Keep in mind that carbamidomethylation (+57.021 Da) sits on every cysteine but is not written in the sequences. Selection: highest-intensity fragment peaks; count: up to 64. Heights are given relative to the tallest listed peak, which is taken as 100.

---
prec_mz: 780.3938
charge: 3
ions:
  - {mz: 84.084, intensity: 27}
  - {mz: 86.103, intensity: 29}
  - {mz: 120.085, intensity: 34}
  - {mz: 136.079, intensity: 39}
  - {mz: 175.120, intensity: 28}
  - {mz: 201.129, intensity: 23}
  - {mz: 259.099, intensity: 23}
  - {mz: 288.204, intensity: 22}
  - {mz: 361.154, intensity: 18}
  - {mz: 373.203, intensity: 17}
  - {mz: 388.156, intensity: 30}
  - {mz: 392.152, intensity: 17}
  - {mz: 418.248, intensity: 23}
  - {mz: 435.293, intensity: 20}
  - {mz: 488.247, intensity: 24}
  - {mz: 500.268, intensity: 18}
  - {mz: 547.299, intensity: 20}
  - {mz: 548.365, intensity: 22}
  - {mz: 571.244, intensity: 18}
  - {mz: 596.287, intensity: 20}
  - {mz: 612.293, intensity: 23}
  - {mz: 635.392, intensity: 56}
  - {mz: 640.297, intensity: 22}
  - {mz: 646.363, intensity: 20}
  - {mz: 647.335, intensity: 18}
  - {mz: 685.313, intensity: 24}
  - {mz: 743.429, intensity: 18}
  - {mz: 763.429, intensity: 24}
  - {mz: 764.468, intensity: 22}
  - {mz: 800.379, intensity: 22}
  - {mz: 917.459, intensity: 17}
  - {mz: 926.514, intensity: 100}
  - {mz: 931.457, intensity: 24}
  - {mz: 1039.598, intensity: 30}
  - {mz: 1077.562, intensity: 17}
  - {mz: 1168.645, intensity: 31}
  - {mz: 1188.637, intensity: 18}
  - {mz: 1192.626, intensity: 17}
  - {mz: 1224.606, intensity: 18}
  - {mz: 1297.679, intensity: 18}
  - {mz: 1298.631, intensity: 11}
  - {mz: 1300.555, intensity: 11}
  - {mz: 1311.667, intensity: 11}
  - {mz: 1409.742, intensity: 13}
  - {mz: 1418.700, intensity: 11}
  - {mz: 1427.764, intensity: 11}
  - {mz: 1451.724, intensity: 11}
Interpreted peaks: y1 at 175.120 | y2 at 288.204 | y4 at 548.365 | y5 at 635.392 | y7 at 926.514 | y8 at 1039.598 | y9 at 1168.645 | y10 at 1297.679 | b9 at 800.379 | y3-17 at 418.248 | b7-18 at 640.297
Putative peptide: LGDAETAAAIEEEIYQSLFLR [probable]
Modified residues: none; Formula: C104H163N25O36; Explained intensity: 34%; Backbone bonds with an ion: 9 of 20; Organism: Homo sapiens; Residues whose order the peaks leave open: L1-A9, I10-E11, Y15-Q16, L18-F19

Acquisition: Source organism: Homo sapiens. Sample conditions: material: induced pluripotent stem cells; strain: 32R1-P32. The peptides result from digestion with trypsin. Analysis was carried out on TripleTOF 5600.